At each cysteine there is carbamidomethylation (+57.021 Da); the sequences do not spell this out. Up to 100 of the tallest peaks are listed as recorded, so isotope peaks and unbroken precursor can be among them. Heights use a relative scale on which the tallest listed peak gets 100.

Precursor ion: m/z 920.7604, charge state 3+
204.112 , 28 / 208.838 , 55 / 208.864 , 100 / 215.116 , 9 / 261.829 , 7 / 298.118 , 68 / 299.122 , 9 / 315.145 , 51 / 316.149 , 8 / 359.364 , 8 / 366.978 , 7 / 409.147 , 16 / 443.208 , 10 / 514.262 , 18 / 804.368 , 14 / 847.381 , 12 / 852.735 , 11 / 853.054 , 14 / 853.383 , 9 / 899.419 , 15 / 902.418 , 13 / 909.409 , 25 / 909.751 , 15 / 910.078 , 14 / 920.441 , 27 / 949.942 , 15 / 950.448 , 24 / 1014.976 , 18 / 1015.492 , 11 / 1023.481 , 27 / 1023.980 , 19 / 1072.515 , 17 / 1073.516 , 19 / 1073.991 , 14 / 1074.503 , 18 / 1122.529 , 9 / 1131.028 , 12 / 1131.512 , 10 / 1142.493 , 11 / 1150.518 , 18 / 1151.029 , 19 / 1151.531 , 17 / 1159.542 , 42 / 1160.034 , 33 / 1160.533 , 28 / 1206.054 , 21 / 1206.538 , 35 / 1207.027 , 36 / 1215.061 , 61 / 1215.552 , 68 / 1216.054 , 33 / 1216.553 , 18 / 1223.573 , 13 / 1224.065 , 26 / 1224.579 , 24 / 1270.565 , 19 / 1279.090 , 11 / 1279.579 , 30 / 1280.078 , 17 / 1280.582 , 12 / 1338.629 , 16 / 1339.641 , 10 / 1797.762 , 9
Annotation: b2-NH3 at 298.118, b2-NH3+i at 299.122, b2 at 315.145, b2+i at 316.149, internal-FTC at 409.147, b3 at 443.208, y4 at 514.262, y15(2+) at 899.419, y7 at 902.418, y16(2+) at 949.942, y16(2+)+i at 950.448, y17-NH3(2+) at 1014.976, y8 at 1015.492, y17(2+) at 1023.481, y17(2+)+i at 1023.980, y9 at 1072.515, y9+i at 1073.516, y18(2+) at 1073.991, y18(2+)+i at 1074.503, y19-NH3(2+) at 1122.529, y19(2+) at 1131.028, y19(2+)+i at 1131.512, y20-H2O(2+) at 1150.518, y20-H2O(2+)+i at 1151.029, y20-H2O(2+)+2i at 1151.531, y20(2+) at 1159.542, y20(2+)+i at 1160.034, y20(2+)+2i at 1160.533, y21-NH3(2+) at 1215.061, y21-NH3(2+)+i at 1215.552, y21-NH3(2+)+2i at 1216.054, y21-NH3(2+)+3i at 1216.553, y21(2+) at 1223.573, y21(2+)+i at 1224.065, y21(2+)+2i at 1224.579, y22-NH3(2+) at 1279.090, y22-NH3(2+)+i at 1279.579, y22-NH3(2+)+2i at 1280.078, y22-NH3(2+)+3i at 1280.582, y11 at 1338.629, y11+i at 1339.641
Candidate: WQQGNTFTCSVLHEGLHNHHTEK
Certainty: confident
Competing matches: none close
Modifications: only the fixed ones; Formula: C119H174N38O37S; Cleavages seen: 12 of 22; Observed mass: 2759.259 Da; Stretches of unproven order: W1-Q2, C9-L12, H13-E14, H17-H19, H20-K23

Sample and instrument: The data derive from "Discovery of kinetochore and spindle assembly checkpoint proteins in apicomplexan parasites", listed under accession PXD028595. Derived from Plasmodium berghei anka. The sample: strain: ANKA; extract: immunoprecipitation (on-bead digest). Recorded on Q Exactive HF.